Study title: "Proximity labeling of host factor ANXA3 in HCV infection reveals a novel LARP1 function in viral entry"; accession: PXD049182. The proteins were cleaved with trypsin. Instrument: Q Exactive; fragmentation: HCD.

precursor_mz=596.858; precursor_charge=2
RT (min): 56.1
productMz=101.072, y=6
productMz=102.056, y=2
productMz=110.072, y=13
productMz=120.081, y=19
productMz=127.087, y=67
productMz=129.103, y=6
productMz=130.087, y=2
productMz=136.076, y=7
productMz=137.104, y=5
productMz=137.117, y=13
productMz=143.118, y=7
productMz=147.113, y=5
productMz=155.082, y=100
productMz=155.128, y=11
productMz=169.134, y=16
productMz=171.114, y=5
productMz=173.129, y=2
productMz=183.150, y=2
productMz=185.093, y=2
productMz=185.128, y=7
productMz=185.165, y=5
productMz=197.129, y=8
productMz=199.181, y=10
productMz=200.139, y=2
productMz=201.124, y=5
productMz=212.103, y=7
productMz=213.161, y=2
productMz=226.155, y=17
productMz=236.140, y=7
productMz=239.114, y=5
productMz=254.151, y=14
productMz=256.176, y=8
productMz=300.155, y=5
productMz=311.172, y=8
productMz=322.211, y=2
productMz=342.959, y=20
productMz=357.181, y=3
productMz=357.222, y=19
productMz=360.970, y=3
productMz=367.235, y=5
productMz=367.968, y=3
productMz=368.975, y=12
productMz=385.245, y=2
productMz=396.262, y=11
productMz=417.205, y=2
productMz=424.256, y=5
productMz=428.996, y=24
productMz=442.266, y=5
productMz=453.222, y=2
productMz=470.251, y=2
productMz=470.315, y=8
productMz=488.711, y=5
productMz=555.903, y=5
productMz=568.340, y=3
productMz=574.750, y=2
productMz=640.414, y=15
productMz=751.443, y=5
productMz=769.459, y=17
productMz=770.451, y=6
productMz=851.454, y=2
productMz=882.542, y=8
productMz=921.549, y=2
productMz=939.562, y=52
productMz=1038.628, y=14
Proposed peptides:
1) GPVGLEGLLTTK[Label:13C(6)15N(2)] - 99%
Mods: a heavy SILAC label on K12
Molecular formula: C47[13C]6H93N11[15N]2O17
Share of listed intensity explained: 68%
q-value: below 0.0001
Protein: Delta-1-pyrroline-5-carboxylate synthase (ALDH18A1, P54886)
Order taken from the database: G7-L8
Peak identities: 155.128 is y1 | 256.176 is y2 | 357.222 is y3 | 470.315 is y4 | 640.414 is y6 | 769.459 is y7 | 882.542 is y8 | 939.562 is y9 | 1038.628 is y10 | 568.340 is y11^2+ | 155.082 is b2 | 254.151 is b3 | 311.172 is b4 | 424.256 is b5 | 137.117 is y1-H2O | 751.443 is y7-H2O | 921.549 is y9-H2O | 236.140 is b3-H2O | 127.087 is a2 | 226.155 is a3 | 396.262 is a5 | 143.118 is int. GL-CO | 169.134 is int. PV-CO | 171.114 is int. GL | 197.129 is int. PV | 300.155 is int. GLE | 357.181 is int. GLEG | 367.235 is int. PVGL | 385.245 is int. GLLT | 102.056 is Imm-E